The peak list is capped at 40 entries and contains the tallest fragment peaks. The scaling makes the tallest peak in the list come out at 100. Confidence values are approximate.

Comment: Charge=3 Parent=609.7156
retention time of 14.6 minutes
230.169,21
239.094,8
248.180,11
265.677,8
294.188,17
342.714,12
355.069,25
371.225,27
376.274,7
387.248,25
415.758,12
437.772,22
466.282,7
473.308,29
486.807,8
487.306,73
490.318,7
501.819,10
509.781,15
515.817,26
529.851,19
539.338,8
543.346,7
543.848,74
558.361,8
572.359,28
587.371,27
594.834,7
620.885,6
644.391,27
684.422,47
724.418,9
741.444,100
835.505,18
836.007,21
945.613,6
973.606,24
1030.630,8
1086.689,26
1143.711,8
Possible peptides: unassigned

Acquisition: The analysed material came from Thermochaetoides thermophila. The sample: strain: CGMCC 3.17990; material: mycelium; medium: CCM medium; time: 3 days growth; temperature: 30, 50 and 55 °C mixed in one TMT set; fraction: 14. Cleavage enzyme: trypsin. These are HCD spectra acquired on Q Exactive Plus.